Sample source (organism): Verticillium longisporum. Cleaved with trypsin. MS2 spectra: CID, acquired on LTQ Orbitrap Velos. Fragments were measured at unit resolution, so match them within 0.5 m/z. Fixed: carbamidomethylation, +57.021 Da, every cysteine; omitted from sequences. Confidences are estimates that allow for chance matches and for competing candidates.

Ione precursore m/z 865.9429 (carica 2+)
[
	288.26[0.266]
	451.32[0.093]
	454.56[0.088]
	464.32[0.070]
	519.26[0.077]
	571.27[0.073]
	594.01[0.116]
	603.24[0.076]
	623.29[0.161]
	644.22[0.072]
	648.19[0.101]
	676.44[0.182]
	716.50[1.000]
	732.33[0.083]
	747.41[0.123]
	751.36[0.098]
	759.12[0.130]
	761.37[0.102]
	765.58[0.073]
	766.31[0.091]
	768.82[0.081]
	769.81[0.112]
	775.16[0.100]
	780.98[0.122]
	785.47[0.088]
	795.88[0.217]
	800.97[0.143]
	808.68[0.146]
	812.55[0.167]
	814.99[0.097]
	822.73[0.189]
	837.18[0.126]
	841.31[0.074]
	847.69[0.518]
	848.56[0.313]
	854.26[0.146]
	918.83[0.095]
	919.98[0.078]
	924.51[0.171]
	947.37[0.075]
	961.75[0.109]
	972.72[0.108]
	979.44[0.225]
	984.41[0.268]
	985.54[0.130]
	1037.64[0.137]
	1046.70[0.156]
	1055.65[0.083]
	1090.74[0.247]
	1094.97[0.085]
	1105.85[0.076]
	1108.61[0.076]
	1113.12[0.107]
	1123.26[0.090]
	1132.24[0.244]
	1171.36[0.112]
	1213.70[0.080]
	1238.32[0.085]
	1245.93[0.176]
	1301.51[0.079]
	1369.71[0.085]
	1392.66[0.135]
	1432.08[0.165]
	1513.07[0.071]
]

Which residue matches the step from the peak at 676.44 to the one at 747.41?
With a residue mass of 71.04, alanine (A) matches the gap of 70.97.

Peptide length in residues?
The peptide has 15 residues.

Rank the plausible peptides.
* VAEPILETMADSWIR - confident, 99%

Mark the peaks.
288.26 (y_2+) | 623.29 (b_6+) | 676.44 (y_5+) | 716.50 (y_12++) | 747.41 (y_6+) | 780.98 (y_13++) | 979.44 (y_8+) | 984.41 (b_9+) | 985.54 (b_9+ isotope) | 1037.64 (b_10-H2O+) | 1055.65 (b_10+) | 1108.61 (y_9+)

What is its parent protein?
Unsaturated rhamnogalacturonyl hydrolase YteR like protein (HYQ45_007231, A0A8I2ZMJ0), residues 20 to 34 (shared; other genes: 7).

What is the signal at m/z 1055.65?
The m/z 1055.65 peak is b_10+, meaning the first 10 residues (VAEPILETMA), charge 1+.

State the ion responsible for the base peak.
It is y_12++ at m/z 716.50: the last 12 residues (PILETMADSWIR), charge 2+.

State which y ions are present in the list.
y2, y5, y6, y8, y9, y12 and y13.